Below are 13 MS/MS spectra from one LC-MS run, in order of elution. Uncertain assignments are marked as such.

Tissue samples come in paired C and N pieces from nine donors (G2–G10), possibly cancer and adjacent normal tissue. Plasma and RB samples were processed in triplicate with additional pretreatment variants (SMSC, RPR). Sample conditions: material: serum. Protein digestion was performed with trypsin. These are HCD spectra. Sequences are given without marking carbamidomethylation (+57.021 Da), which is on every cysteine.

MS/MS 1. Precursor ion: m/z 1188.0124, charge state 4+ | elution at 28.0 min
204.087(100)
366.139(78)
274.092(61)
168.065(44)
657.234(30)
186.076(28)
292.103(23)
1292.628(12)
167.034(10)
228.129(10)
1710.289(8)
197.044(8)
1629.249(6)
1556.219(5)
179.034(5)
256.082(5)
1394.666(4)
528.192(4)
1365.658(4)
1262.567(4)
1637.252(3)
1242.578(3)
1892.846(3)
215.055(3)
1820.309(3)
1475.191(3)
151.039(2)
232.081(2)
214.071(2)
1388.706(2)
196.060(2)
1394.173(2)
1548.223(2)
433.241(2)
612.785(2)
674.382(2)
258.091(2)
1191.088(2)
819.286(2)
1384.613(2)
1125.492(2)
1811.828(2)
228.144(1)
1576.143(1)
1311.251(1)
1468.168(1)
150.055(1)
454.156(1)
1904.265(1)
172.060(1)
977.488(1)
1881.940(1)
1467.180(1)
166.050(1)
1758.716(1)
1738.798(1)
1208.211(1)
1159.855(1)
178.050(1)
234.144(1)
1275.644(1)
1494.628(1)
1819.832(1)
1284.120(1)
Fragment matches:
mz,ion
234.144,y2 +SK
433.241,y4 +AQ
674.382,y6 +LQ
977.488,y9 +TSD
1388.706,y14
1881.940,y18
168.065,ox HexNAc-2H2O
186.076,ox HexNAc-H2O
204.087,ox HexNAc
274.092,ox NeuAc-H2O
292.103,ox NeuAc
366.139,ox HexHexNAc
528.192,ox Hex2HexNAc
657.234,ox HexHexNAcNeuAc
1191.088,Y0++
1292.628,Y1++
1365.658,Y1+Fuc++
1394.173,Y2++
1475.191,Y3++
1556.219,Y4++
1637.252,Y5++
1394.666,Y2++ isotope
Sequences that fit:
- NNATVHEQVGGPSLTSDLQAQSK carrying about 2368 Da of N-glycan of unsettled composition [good]

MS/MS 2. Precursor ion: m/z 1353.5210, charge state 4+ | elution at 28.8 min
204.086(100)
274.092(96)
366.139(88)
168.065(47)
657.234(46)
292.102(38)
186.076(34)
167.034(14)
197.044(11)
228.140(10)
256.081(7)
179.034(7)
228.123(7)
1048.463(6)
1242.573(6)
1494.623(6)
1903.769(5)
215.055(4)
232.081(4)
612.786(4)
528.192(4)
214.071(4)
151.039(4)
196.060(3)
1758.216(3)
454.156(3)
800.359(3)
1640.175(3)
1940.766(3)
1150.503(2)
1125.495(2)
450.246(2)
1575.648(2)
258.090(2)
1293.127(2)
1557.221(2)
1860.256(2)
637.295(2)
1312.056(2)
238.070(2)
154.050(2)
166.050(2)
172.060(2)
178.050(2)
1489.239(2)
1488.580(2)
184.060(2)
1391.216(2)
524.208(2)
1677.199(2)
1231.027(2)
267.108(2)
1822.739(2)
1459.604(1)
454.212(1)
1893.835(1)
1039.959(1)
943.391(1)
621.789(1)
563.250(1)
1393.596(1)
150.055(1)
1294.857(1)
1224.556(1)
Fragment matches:
mz,ion
450.246,y3 +FQR
267.108,b2 +EH
524.208,b5 +EGA
637.295,b6 +I
800.359,b7 +Y
168.065,ox HexNAc-2H2O
186.076,ox HexNAc-H2O
204.086,ox HexNAc
274.092,ox NeuAc-H2O
292.102,ox NeuAc
366.139,ox HexHexNAc
528.192,ox Hex2HexNAc
657.234,ox HexHexNAcNeuAc
1048.463,Y1++
1231.027,Y3++
1312.056,Y4++
Sequences that fit:
- EHEGAIYPDN[+3517.2277]TTDFQR at M+1 [good]

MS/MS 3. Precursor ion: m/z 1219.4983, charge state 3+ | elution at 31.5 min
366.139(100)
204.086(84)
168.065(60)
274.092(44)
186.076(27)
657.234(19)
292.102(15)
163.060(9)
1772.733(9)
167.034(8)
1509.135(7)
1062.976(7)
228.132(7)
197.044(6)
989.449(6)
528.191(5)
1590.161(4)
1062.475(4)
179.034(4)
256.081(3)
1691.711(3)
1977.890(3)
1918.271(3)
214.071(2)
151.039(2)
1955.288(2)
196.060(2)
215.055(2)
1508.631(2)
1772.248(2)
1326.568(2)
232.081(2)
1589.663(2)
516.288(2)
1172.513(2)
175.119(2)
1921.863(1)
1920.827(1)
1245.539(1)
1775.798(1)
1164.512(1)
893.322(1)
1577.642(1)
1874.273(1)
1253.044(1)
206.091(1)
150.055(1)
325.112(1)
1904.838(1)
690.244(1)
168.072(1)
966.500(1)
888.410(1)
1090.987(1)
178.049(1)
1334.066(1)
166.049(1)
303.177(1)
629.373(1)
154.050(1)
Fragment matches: nothing assigned
Sequences that fit: none found

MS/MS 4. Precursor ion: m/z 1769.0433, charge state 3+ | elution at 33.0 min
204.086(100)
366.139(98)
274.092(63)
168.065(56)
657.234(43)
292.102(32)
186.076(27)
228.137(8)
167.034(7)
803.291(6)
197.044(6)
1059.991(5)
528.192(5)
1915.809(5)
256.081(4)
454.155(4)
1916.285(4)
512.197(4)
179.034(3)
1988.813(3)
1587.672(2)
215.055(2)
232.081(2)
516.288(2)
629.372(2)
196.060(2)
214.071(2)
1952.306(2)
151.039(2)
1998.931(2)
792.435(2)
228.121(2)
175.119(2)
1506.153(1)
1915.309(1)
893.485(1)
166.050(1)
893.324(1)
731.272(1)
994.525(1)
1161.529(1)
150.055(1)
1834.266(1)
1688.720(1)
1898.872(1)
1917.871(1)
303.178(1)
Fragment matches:
mz,ion
175.119,y1 +R
303.178,y2 +Q
516.288,y4 +NV
629.372,y5 +L
792.435,y6 +Y
893.485,y7 +T
994.525,y8 +T
168.065,ox HexNAc-2H2O
186.076,ox HexNAc-H2O
204.086,ox HexNAc
274.092,ox NeuAc-H2O
292.102,ox NeuAc
366.139,ox HexHexNAc
512.197,ox HexHexNAcFuc
528.192,ox Hex2HexNAc
657.234,ox HexHexNAcNeuAc
1059.991,Y1++
1161.529,Y2++
Sequences that fit:
- QDQCIYNTTYLNVQR carrying about 3389 Da of N-glycan of unsettled composition [good]

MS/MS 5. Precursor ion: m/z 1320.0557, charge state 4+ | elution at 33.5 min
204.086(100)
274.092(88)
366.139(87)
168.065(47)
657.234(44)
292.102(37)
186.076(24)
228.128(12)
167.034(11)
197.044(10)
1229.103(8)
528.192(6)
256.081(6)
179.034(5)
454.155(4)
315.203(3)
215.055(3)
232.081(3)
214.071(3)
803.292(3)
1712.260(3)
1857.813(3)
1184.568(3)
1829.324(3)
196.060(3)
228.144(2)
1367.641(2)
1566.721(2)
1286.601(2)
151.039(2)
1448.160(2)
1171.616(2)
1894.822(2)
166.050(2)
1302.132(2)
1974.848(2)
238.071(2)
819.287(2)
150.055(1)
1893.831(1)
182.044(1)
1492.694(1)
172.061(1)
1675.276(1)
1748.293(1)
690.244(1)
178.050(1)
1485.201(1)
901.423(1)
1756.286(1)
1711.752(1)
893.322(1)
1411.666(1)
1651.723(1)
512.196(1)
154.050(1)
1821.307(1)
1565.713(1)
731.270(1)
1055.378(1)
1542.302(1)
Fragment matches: nothing assigned
Sequences that fit: not identified

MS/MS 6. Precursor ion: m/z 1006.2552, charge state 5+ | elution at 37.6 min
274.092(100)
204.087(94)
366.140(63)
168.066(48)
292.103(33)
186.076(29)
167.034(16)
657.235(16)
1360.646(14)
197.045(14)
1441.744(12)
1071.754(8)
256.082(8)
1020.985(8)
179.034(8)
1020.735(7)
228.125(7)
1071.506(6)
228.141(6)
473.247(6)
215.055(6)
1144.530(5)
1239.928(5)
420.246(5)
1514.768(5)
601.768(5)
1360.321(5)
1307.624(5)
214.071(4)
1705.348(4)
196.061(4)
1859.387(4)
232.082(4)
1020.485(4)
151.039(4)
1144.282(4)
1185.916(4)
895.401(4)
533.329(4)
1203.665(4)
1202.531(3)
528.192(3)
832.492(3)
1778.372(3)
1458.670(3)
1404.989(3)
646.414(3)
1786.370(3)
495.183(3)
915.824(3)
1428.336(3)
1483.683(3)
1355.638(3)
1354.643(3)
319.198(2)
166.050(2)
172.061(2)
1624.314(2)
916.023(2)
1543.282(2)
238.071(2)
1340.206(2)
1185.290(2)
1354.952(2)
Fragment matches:
mz,ion
319.198,y3 +TAK
420.246,y4 +T
533.329,y5 +L
646.414,y6 +L
832.492,y7 +W
168.066,ox HexNAc-2H2O
186.076,ox HexNAc-H2O
204.087,ox HexNAc
366.140,ox HexHexNAc
528.192,ox Hex2HexNAc
1340.206,Y0++
1441.744,Y1++
1514.768,Y1+Fuc++
1543.282,Y2++
1624.314,Y3++
1705.348,Y4++
1786.370,Y5++
Sequences that fit:
- MVSHHNLTTGATLINEQWLLTTAK carrying about 2346 Da of N-glycan of unsettled composition, taking the precursor as the M+2 isotope peak [good]

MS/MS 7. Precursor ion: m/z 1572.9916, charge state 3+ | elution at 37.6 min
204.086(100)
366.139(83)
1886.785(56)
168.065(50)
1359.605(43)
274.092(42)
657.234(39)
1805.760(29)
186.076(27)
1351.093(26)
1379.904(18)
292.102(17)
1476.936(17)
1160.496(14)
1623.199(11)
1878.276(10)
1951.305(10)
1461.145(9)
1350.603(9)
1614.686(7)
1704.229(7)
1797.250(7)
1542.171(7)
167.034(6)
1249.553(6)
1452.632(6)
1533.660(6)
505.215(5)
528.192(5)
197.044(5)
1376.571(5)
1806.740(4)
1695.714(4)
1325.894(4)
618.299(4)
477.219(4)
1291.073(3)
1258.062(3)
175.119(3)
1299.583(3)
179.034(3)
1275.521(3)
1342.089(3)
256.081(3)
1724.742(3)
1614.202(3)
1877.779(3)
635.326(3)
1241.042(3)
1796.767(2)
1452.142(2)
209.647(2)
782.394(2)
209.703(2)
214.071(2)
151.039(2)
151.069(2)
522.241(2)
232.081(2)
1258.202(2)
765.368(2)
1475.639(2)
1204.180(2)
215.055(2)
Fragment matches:
mz,ion
175.119,y1 +R
1160.496,y9
1275.521,y10 +D
1376.571,y11 +T
1475.639,y12 +V
522.241,b4
635.326,b5 +L
782.394,b6 +F
505.215,b4-NH3
618.299,b5-NH3
765.368,b6-NH3
168.065,ox HexNAc-2H2O
186.076,ox HexNAc-H2O
204.086,ox HexNAc
366.139,ox HexHexNAc
528.192,ox Hex2HexNAc
1258.062,Y0++
1359.605,Y1++
1461.145,Y2++
1542.171,Y3++
1623.199,Y4++
1704.229,Y5++
Sequences that fit:
- QQQHLFGSNVTDCSGNFCLFR, glycosylated (about 2200 Da of glycan, composition uncertain), taking the precursor as the M+2 isotope peak [good]

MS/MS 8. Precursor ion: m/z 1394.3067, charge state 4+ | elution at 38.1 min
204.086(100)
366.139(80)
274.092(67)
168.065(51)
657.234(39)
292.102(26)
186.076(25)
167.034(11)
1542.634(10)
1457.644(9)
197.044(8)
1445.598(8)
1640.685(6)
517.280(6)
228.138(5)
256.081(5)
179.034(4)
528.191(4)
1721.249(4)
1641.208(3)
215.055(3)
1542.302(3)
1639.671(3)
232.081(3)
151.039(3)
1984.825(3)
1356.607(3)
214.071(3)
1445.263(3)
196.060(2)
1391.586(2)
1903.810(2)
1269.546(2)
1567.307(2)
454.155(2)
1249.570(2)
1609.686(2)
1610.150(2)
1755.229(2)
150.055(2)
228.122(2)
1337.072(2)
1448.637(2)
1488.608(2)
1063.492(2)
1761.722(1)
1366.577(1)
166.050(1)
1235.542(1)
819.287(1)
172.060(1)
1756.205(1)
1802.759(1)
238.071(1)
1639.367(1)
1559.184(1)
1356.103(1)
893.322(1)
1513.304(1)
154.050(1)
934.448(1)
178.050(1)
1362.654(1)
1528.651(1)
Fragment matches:
mz,ion
517.280,y4
934.448,y7 +ECK
1063.492,y8 +E
1249.570,y9 +W
1362.654,y10 +L
1445.598,b13-NH3
168.065,ox HexNAc-2H2O
186.076,ox HexNAc-H2O
204.086,ox HexNAc
274.092,ox NeuAc-H2O
292.102,ox NeuAc
366.139,ox HexHexNAc
528.191,ox Hex2HexNAc
657.234,ox HexHexNAcNeuAc
1356.103,Y0++
1457.644,Y1++
1559.184,Y2++
1721.249,Y4++
1356.607,Y0++ isotope
Sequences that fit:
- ELPGVCN[+2861.0001]ETM[+15.9949]MALWEECKPCLK at M+2 [good]

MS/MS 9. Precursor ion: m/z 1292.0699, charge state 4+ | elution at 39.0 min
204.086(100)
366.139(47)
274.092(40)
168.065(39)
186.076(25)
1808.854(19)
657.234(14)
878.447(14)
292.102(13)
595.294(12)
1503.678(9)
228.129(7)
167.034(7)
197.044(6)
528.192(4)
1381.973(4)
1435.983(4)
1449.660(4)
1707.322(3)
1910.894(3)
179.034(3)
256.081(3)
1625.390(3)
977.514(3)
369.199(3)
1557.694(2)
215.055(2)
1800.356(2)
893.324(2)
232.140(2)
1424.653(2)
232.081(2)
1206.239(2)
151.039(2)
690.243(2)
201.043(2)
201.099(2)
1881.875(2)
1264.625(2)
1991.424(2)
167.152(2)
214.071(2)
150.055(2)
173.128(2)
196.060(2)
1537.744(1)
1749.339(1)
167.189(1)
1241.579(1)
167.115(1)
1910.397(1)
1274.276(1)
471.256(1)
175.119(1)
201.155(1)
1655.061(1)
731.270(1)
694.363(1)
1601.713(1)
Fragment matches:
mz,ion
175.119,y1 +R
232.140,y2 +G
369.199,y3 +H
595.294,y5 +PE
694.363,y6 +V
878.447,y8 +PS
977.514,y9 +V
1264.625,y12 +GTE
1424.653,y13 +C
1537.744,y14 +L
1881.875,y17 +SQE
1241.579,y23++
471.256,b5
173.128,a2
168.065,ox HexNAc-2H2O
186.076,ox HexNAc-H2O
204.086,ox HexNAc
274.092,ox NeuAc-H2O
292.102,ox NeuAc
366.139,ox HexHexNAc
528.192,ox Hex2HexNAc
657.234,ox HexHexNAcNeuAc
1206.239,Y1+++
1381.973,Y4+++
1435.983,Y5+++
1707.322,Y0++
1808.854,Y1++
1910.397,Y2++
1991.424,Y3++
1910.894,Y2++ isotope
Sequences that fit:
- SLGNVNFTVSAEALESQELCGTEVPSVPEHGR plus an N-glycan near 1752 Da; its composition is open [good]

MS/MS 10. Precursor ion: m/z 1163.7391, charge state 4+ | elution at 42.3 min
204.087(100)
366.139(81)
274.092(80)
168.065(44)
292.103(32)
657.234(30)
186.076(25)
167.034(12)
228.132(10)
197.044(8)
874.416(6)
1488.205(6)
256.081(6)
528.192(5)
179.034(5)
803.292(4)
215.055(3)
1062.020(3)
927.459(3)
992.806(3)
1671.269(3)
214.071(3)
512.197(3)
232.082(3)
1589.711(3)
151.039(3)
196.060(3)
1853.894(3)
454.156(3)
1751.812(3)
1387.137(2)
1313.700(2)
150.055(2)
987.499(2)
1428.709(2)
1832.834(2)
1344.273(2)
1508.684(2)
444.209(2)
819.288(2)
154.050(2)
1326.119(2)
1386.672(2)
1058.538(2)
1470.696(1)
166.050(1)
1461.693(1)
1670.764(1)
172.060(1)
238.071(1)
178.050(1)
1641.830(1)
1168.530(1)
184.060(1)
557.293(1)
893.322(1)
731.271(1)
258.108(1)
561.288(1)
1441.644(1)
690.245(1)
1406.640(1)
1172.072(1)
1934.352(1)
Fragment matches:
mz,ion
444.209,b4
557.293,b5 +I
1461.693,b12
168.065,ox HexNAc-2H2O
186.076,ox HexNAc-H2O
204.087,ox HexNAc
274.092,ox NeuAc-H2O
292.103,ox NeuAc
366.139,ox HexHexNAc
528.192,ox Hex2HexNAc
657.234,ox HexHexNAcNeuAc
1062.020,Y1++
1406.640,Y5++
228.132,VQ internal
258.108,QE internal
Sequences that fit:
- SVQEIQATFFYFTPNK carrying about 2732 Da of N-glycan of unsettled composition [good]

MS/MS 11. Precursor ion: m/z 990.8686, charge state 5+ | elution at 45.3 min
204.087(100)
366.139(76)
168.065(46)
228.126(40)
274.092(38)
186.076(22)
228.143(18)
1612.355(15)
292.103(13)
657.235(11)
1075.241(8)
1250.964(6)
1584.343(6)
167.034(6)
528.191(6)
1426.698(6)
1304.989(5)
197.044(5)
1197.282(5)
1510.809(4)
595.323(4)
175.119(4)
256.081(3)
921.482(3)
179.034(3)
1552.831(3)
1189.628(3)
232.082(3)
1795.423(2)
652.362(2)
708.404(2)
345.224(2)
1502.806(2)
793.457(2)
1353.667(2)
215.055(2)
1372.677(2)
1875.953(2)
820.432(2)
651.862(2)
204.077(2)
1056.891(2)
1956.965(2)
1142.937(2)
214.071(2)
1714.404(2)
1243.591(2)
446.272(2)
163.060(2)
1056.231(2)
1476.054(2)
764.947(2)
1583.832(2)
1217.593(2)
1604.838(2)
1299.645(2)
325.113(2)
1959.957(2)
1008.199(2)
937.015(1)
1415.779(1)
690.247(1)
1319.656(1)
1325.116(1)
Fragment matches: nothing assigned
Sequences that fit: no confident match

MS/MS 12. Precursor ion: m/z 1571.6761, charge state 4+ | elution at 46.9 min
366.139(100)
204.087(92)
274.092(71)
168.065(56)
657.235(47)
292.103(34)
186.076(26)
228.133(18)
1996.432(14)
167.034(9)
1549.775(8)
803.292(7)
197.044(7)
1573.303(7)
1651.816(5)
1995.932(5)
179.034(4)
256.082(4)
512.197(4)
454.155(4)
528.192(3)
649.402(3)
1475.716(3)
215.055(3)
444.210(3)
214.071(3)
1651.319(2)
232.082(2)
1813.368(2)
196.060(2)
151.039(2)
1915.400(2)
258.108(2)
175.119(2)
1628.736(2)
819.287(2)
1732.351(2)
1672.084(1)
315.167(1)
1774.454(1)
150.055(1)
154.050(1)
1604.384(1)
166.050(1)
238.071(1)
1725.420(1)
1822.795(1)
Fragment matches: nothing assigned
Sequences that fit: no confident match

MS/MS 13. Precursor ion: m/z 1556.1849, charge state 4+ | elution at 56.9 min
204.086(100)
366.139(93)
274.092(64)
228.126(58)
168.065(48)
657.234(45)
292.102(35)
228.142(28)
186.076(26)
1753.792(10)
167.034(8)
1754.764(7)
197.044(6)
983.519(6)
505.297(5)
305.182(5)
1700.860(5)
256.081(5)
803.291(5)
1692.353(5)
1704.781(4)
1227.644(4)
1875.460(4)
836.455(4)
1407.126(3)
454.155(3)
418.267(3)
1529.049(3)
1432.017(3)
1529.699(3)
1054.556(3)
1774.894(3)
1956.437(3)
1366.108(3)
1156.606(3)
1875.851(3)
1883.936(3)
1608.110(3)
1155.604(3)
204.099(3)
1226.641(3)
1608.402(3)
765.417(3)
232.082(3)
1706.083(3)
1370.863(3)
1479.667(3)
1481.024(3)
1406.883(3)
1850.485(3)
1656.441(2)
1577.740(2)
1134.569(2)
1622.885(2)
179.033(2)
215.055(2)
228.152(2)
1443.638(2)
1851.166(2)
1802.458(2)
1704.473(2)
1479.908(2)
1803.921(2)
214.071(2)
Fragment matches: nothing assigned
Sequences that fit: unassigned